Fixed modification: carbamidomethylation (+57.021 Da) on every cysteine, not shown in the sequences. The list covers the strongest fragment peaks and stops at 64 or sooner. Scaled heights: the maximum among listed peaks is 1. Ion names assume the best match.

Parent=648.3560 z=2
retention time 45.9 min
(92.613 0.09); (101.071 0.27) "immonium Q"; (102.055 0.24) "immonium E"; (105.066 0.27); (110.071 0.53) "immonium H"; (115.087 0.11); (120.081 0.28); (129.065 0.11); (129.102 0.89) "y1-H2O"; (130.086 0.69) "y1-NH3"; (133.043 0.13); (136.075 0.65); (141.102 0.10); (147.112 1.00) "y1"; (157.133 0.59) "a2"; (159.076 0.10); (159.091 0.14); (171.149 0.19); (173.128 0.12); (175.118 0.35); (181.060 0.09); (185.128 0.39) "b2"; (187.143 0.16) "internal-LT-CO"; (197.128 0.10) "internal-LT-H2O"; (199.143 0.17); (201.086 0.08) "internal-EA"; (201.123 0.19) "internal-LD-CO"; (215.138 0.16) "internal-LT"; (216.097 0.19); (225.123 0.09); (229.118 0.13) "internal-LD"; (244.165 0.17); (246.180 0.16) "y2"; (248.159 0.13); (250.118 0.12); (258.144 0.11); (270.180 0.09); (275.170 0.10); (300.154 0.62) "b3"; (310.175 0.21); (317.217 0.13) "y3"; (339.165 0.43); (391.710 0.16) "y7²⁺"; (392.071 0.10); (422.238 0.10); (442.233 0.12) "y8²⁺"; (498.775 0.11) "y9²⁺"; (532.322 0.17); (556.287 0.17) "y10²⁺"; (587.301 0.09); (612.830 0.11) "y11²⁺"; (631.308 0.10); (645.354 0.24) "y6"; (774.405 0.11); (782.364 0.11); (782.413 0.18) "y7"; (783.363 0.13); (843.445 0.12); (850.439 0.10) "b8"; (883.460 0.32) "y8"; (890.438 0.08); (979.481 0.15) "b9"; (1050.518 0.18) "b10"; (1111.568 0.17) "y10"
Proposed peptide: ALDLTHAQEAVK, 90%
Elemental formula: C56H94N16O19; Source protein: Protein archease (ZBTB8OS, A0A671XGJ0); Protein positions: 5-16; Organism: Sparus aurata; Residues the ladder does not order: A7-Q8

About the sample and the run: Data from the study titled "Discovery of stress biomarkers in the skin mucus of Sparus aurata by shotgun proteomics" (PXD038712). Sample organism: Sparus aurata. Sample conditions: material: skin mucus; treatment: hypoxia. The protein sample was treated with trypsin for digestion. The mass spectrometer was Q Exactive.